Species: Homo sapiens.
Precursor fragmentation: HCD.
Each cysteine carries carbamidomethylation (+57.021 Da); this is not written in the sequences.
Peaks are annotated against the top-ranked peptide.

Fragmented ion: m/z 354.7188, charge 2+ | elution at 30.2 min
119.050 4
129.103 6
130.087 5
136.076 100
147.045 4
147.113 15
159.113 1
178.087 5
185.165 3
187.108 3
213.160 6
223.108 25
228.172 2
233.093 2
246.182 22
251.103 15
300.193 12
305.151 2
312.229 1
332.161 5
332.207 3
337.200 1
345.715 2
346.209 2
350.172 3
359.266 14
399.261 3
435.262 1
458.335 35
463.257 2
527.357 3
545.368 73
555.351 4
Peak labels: 147.11 (y1 +K) | 246.18 (y2 +V) | 359.27 (y3 +I) | 458.34 (y4 +V) | 545.37 (y5 +S) | 251.10 (b2 +YS) | 350.17 (b3 +V) | 463.26 (b4 +I) | 129.10 (y1-H2O) | 130.09 (y1-NH3) | 228.17 (y2-H2O) | 527.36 (y5-H2O) | 233.09 (b2-H2O) | 332.16 (b3-H2O) | 223.11 (a2) | 435.26 (a4) | 345.72 (p-H2O^2) | 346.21 (p-NH3^2) | 159.11 (internal SV-CO) | 185.17 (internal VI-CO) | 187.11 (internal SV) | 213.16 (internal VI) | 300.19 (internal SVI) | 312.23 (internal VIV) | 399.26 (internal SVIV) | 136.08 (imm Y)
Match: YSVIVK, 0.65; alternatively YSVLVK, 0.35
Observed mass: 707.423 Da